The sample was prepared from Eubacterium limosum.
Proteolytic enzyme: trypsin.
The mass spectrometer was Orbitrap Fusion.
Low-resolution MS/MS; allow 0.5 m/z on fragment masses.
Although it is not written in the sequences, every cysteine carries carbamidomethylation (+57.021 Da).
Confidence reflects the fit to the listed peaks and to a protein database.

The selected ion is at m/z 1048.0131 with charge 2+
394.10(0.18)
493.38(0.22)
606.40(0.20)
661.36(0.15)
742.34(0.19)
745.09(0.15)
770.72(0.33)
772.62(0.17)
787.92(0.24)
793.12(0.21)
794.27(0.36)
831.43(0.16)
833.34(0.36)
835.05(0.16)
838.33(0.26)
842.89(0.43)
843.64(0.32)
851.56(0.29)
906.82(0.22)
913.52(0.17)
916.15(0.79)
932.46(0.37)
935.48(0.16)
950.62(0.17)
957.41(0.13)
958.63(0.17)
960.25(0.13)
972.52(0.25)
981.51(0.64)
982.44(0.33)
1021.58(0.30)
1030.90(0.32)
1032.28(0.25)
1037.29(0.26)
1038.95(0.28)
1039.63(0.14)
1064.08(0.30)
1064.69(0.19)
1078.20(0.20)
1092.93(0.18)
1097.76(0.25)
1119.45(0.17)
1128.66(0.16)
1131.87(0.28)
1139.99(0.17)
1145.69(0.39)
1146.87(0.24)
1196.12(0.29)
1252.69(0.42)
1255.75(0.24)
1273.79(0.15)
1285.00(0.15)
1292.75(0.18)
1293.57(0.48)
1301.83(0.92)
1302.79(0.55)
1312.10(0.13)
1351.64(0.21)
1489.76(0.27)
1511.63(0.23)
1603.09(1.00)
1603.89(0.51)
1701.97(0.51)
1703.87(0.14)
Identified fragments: y3+ +EMD at 394.10, y4+ +V at 493.38, y5+ +I at 606.40, y7+ +ST at 794.27, y9+ +GV at 950.62, y13+ at 1252.69, y14+ +V at 1351.64, y15+ +C at 1511.63, b12+ at 1145.69, b14+ +GV at 1301.83, b16+ +ST at 1489.76, b17+ +I at 1603.09, b18+ +V at 1701.97, b18++ at 851.56, b19++ +E at 916.15, b20++ +M at 981.51, b12-NH3+ at 1128.66, a14+ at 1273.79, precursor-H2O++ at 1038.95, b12+ iso1 at 1146.87, b14+ iso1 at 1302.79, b17+ iso1 at 1603.89
ID: KGLATLCVGGGMGVSTIVEMD [0.99]
Calculated monoisotopic mass: 2094.0159 Da
Precursor error: -2.0 ppm
Matched intensity: 47%
Backbone bonds with an ion: 10 of 20
Neutral mass: 2094.012 Da